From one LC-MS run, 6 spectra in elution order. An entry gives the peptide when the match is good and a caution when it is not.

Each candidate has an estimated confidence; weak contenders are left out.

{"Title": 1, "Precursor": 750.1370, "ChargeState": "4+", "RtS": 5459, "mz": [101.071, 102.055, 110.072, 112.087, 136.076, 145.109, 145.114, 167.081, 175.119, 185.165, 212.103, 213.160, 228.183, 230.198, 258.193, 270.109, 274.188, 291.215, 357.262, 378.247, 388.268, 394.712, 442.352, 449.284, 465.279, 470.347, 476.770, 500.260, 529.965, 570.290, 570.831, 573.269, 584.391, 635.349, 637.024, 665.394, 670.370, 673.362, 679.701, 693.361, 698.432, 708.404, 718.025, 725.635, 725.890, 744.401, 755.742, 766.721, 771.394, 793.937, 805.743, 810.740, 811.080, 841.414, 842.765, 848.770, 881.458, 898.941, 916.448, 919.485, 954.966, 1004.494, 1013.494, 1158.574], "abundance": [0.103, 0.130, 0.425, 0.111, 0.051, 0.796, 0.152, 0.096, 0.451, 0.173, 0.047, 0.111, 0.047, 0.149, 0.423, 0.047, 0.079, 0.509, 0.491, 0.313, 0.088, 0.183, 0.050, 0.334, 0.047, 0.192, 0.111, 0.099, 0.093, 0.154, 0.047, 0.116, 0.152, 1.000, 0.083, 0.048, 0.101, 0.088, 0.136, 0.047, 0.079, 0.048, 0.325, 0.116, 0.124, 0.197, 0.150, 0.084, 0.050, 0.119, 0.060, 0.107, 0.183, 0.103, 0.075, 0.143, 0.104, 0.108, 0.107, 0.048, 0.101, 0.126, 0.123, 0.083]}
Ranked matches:
#1 [+144.1021]-LVINGGNGT[+79.9663]VEDRK[+144.1021]PSELN[+0.9840]GEASK[+144.1021] [leaning]
#2 [+144.1021]-LVINGGNGT[+79.9663]VEDRK[+144.1021]PSELNGEASK[+144.1021] at M+1 [doubtful]
#3 [+144.1021]-LVINGGN[+0.9840]GT[+79.9663]VEDRK[+144.1021]PSELNGEASK[+144.1021] [doubtful]
What each peak is, assuming the first: 102.055 = immonium E; 112.087 = immonium R-NH3; 145.109 = intact tag; 230.198 = a1; 258.193 = b1; 274.188 = y1-NH3; 291.215 = y1; 357.262 = b2; 378.247 = y2; 442.352 = a3; 449.284 = y3; 470.347 = b3; 584.391 = b4; 635.349 = y5; 698.432 = b6; 793.937 = y12-H2O^2+; 1158.574 = y10-H2O

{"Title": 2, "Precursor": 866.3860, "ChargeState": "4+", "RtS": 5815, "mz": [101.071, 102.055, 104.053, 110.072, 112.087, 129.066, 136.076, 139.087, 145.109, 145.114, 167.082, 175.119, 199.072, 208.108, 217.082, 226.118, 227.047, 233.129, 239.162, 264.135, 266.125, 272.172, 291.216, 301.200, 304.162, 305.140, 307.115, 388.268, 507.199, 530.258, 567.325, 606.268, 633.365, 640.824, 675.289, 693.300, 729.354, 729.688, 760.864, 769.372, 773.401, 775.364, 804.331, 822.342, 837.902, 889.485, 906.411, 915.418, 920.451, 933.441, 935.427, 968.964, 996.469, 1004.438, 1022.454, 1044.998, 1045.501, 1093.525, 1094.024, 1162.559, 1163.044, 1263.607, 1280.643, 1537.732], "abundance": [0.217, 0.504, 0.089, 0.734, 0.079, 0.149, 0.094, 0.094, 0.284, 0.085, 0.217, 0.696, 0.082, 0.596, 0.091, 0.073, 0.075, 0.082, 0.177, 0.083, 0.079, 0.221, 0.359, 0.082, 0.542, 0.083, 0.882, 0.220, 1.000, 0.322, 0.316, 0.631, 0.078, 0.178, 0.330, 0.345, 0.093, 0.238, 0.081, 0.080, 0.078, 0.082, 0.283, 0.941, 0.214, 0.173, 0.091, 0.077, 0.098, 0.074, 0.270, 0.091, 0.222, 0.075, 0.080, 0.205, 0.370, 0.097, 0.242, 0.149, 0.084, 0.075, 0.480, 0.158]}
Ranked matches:
#1 [+144.1021]-C[+57.0215]SDVSELSSS[+79.9663]PPGPYHQEPYMSK[+144.1021]PEER at M+1 [fairly confident]
#2 [+144.1021]-C[+57.0215]SDVSELSS[+79.9663]SPPGPYHQEPYMSK[+144.1021]PEER at M+1 [doubtful]
Monoisotopic mass: 3460.5196 Da
What each peak is, assuming the first: 101.071 = immonium Q; 102.055 = immonium E; 104.053 = immonium M; 110.072 = immonium H; 112.087 = immonium R-NH3; 136.076 = immonium Y; 145.109 = intact tag; 175.119 = y1; 199.072 = int(SE-H2O); 217.082 = int(SE); 266.125 = int(HQ); 304.162 = y2; 305.140 = b1; 507.199 = b3; 530.258 = y4; 606.268 = b4; 640.824 = y9^2+; 675.289 = b5-H2O; 693.300 = b5; 729.354 = y17^3+; 729.688 = y17^3+ iso1; 760.864 = y11-NH3^2+; 769.372 = y11^2+; 804.331 = b6-H2O; 822.342 = b6; 837.902 = y12^2+; 889.485 = y6; 935.427 = b7; 996.469 = y15^2+; 1004.438 = b8-H2O; 1022.454 = b8; 1044.998 = y16^2+; 1045.501 = y16^2+ iso1; 1093.525 = y17^2+; 1094.024 = y17^2+ iso1; 1263.607 = y9-NH3; 1280.643 = y9; 1537.732 = y11

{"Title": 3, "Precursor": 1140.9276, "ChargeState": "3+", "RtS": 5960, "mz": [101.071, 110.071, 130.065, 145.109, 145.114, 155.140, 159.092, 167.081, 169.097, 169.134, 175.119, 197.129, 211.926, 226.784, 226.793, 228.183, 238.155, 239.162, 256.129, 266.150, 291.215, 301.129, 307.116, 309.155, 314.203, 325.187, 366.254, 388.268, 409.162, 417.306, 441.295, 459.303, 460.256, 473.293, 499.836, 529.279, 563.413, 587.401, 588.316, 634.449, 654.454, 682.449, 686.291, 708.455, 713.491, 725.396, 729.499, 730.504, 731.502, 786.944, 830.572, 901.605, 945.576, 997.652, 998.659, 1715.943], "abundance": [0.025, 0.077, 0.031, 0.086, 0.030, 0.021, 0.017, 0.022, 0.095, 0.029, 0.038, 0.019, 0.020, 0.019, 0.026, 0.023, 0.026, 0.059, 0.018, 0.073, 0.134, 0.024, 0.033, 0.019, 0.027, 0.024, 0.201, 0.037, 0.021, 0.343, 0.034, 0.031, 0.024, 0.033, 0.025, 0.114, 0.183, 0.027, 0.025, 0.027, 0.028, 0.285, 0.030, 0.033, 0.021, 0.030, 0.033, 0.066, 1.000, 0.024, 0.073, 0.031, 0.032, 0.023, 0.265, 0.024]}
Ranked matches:
#1 [+144.1021]-K[+144.1021]PPAPPS[+79.9663]PVQSQSPSTNWS[+79.9663]PAVPAK[+144.1021]K[+144.1021] at M+1 [tentative]
#2 [+144.1021]-K[+144.1021]PPAPPS[+79.9663]PVQSQS[+79.9663]PSTNWSPAVPAK[+144.1021]K[+144.1021] at M+1 [doubtful]
#3 [+144.1021]-K[+144.1021]PPAPPS[+79.9663]PVQSQSPS[+79.9663]TNWSPAVPAK[+144.1021]K[+144.1021] at M+1 [doubtful]
What each peak is, assuming the first: 101.071 = immonium Q; 145.109 = intact tag; 159.092 = immonium W; 169.097 = int(PA); 169.134 = int(PV-CO); 197.129 = int(PV); 266.150 = int(PPA); 291.215 = y1; 301.129 = int(NW); 325.187 = int(PVQ); 366.254 = y4^2+; 417.306 = b1; 441.295 = int(PAK[+144.1021]); 460.256 = int(PPAPP); 473.293 = b7-H3PO4^2+; 499.836 = y7^2+; 563.413 = y2; 634.449 = y3; 654.454 = a4; 682.449 = b4; 686.291 = int(PPS[+79.9663]PVQ); 708.455 = int(PAVPAK[+144.1021]); 713.491 = y4-H2O; 731.502 = y4; 830.572 = y5; 901.605 = y6; 945.576 = b7-H3PO4; 998.659 = y7

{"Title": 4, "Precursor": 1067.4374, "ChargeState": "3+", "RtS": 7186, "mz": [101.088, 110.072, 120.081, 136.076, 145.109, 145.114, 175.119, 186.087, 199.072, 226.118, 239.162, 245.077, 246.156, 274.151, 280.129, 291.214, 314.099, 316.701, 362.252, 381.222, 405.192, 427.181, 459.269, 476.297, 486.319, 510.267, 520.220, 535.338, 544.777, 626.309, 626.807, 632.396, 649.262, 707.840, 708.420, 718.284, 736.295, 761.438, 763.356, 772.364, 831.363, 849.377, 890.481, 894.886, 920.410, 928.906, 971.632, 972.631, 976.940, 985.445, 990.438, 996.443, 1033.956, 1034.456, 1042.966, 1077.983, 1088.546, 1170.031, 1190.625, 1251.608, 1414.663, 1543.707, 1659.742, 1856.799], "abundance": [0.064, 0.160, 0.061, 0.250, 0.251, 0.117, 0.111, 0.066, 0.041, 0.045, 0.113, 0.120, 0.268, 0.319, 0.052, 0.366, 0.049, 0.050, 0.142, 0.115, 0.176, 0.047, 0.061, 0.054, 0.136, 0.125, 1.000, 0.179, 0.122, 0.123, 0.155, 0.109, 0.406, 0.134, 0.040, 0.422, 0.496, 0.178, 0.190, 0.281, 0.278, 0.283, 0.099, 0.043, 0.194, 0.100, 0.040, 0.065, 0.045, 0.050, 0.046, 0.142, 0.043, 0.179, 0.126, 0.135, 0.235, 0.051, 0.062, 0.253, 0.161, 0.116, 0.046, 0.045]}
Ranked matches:
#1 [+144.1021]-EMDESLANLS[+79.9663]EDEYYS[+79.9663]EEERNAK[+144.1021] at M+1 [confident]
Monoisotopic mass: 3198.2869 Da
What each peak is: 136.076 = immonium Y; 145.109 = intact tag; 186.087 = int(AN); 245.077 = int(DE); 246.156 = a1; 274.151 = b1; 291.214 = y1; 316.701 = y4^2+; 362.252 = y2; 381.222 = y5^2+; 405.192 = b2; 459.269 = y3-NH3; 476.297 = y3; 510.267 = y7^2+; 520.220 = b3; 544.777 = y8-H3PO4^2+; 626.309 = y9-H3PO4^2+; 626.807 = y9-H3PO4^2+ iso1; 632.396 = y4; 649.262 = b4; 707.840 = y10-H3PO4^2+; 718.284 = b5-H2O; 736.295 = b5; 761.438 = y5; 772.364 = y11-H3PO4^2+; 831.363 = b6-H2O; 849.377 = b6; 890.481 = y6; 920.410 = b7; 1034.456 = b8; 1088.546 = y8-H3PO4; 1251.608 = y9-H3PO4; 1414.663 = y10-H3PO4; 1543.707 = y11-H3PO4

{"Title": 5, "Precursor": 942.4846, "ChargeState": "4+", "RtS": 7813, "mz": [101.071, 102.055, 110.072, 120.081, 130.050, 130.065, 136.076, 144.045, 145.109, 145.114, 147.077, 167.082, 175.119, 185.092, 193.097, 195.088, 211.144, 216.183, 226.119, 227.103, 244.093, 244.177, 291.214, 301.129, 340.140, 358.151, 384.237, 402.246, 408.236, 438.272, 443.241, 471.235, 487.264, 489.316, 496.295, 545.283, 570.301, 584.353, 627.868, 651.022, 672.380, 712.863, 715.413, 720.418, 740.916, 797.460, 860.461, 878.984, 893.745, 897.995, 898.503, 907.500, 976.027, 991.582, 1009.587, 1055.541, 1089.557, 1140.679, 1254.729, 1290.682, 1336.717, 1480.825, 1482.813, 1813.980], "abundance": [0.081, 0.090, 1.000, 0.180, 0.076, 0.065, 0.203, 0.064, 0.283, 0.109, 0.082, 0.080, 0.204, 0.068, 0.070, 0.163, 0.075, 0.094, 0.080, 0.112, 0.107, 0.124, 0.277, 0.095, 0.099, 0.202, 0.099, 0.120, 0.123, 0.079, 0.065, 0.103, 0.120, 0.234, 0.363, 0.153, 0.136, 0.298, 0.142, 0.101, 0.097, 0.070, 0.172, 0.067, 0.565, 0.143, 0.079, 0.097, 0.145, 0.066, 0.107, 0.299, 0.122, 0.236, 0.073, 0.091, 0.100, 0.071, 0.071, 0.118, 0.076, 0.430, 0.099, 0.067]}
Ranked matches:
#1 [+144.1021]-VASLS[+79.9663]PART[+79.9663]PPASLYHGYLPENGVLRPEPTK[+144.1021] at M+1 [leaning]
What each peak is: 102.055 = immonium E; 110.072 = immonium H; 136.076 = immonium Y; 145.109 = intact tag; 195.088 = int(HG); 211.144 = int(LP); 216.183 = a1; 227.103 = int(PE); 244.093 = int(EN); 244.177 = b1; 291.214 = y1; 301.129 = int(YH); 358.151 = int(YHG); 384.237 = b3-H2O; 402.246 = b3; 471.235 = int(LYHG); 489.316 = y3; 545.283 = b9-H3PO4^2+; 584.353 = b5-H3PO4; 627.868 = y10^2+; 651.022 = y16^3+; 715.413 = y5; 740.916 = y12^2+; 797.460 = y13^2+; 860.461 = y22^3+; 878.984 = y14^2+; 898.503 = y15-H2O^2+; 907.500 = y15^2+; 976.027 = y16^2+; 1089.557 = b9-H3PO4; 1140.679 = y9; 1254.729 = y10; 1480.825 = y12; 1813.980 = y15

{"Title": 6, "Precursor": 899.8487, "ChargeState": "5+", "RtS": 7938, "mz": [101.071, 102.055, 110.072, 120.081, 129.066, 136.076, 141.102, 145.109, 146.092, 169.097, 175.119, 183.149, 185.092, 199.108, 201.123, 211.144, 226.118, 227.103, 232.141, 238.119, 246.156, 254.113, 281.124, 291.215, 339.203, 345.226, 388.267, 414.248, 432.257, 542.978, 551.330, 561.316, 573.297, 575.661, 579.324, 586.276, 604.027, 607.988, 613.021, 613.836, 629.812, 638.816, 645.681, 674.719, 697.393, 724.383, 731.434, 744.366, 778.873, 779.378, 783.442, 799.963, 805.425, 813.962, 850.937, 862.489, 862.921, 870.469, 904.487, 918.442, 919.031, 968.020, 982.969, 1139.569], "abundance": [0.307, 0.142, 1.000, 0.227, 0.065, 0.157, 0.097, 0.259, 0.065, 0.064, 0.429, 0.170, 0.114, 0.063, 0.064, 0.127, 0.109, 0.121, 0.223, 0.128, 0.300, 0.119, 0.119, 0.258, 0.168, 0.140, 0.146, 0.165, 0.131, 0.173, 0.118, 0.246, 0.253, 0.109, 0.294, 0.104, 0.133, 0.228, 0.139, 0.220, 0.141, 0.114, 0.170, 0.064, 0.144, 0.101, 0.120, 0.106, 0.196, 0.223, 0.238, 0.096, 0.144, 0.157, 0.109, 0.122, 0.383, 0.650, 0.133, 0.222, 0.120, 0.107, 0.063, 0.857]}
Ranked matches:
#1 [+144.1021]-SISFPEVPRS[+79.9663]PK[+144.1021]QIPSSPLQQPAS[+79.9663]PNHPGDSPLPTEAR at M+1 [leaning]
#2 [+144.1021]-SISFPEVPRS[+79.9663]PK[+144.1021]QIPSS[+79.9663]PLQQPASPNHPGDSPLPTEAR at M+1 [doubtful]
What each peak is, assuming the first: 101.071 = immonium Q; 102.055 = immonium E; 110.072 = immonium H; 120.081 = immonium F; 141.102 = int(PA-CO); 145.109 = intact tag; 169.097 = int(PA); 175.119 = y1; 183.149 = int(IP-CO); 185.092 = int(PS); 199.108 = int(PT); 201.123 = int(IS); 211.144 = int(IP); 226.118 = int(QP); 227.103 = int(PE); 232.141 = b1; 246.156 = y2; 339.203 = int(QIP); 345.226 = b2; 414.248 = b3-H2O; 432.257 = b3; 551.330 = a4; 561.316 = b4-H2O; 573.297 = y5; 579.324 = b4; 607.988 = b13^3+; 613.836 = b10-H3PO4^2+; 629.812 = y12-H2O^2+; 638.816 = y12^2+; 645.681 = b14^3+; 744.366 = y14^2+; 778.873 = y15-H3PO4^2+; 779.378 = y15-H3PO4^2+ iso1; 783.442 = y7; 805.425 = b6; 862.489 = b13-H3PO4^2+; 862.921 = y17-H3PO4^2+; 870.469 = y8; 904.487 = b7; 919.031 = b14-H3PO4^2+; 968.020 = b14^2+; 1139.569 = y11

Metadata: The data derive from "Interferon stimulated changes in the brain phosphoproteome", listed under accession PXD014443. The origin of the sample is Mus musculus. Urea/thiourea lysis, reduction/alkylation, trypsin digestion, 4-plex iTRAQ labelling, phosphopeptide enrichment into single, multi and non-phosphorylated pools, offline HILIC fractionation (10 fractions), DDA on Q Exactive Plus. The sample: material: primary astrocytes; extract: singly phosphorylated peptides; fraction: 2. Cleaved with trypsin.